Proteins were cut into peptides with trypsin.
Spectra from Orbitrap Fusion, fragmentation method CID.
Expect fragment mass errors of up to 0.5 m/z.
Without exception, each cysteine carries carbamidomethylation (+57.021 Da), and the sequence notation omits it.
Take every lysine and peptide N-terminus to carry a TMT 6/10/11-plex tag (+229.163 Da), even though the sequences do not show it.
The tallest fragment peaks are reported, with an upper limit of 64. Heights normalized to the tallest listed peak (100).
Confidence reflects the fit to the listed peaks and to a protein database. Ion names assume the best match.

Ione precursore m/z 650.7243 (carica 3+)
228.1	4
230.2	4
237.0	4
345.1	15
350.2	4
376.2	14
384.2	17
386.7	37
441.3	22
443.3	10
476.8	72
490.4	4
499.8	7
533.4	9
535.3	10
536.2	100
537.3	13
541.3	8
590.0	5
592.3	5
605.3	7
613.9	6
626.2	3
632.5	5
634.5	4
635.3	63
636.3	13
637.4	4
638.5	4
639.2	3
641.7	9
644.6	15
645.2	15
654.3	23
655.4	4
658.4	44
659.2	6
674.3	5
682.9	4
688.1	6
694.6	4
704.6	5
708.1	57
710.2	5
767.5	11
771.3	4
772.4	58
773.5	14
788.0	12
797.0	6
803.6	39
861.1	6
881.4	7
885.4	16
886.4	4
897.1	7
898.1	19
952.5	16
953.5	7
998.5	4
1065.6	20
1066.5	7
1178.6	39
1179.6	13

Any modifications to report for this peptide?
None to report.

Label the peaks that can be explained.
m/z 345.1: b1
m/z 376.2: y1
m/z 384.2: b5(2+)
m/z 386.7: y4(2+)
m/z 441.3: b6(2+)
m/z 443.3: y5(2+)
m/z 476.8: b7(2+)
m/z 499.8: y6(2+)
m/z 533.4: b8(2+)
m/z 535.3: y7(2+)
m/z 536.2: y2
m/z 537.3: y2 isotope
m/z 541.3: b3
m/z 590.0: b9(2+)
m/z 592.3: y8(2+)
m/z 635.3: y3
m/z 644.6: p-H2O(3+)
m/z 654.3: b4
m/z 655.4: b4 isotope
m/z 658.4: b10(2+)
m/z 708.1: b11(2+)
m/z 767.5: b5
m/z 772.4: y4
m/z 773.5: y4 isotope
m/z 788.0: b12(2+)
m/z 803.6: y12(2+)
m/z 881.4: b6
m/z 885.4: y5
m/z 886.4: y5 isotope
m/z 952.5: b7
m/z 953.5: b7 isotope
m/z 998.5: y6
m/z 1065.6: b8
m/z 1066.5: b8 isotope
m/z 1178.6: b9
m/z 1179.6: b9 isotope

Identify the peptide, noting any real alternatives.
{"DPVILNALLHVCK": 0.99}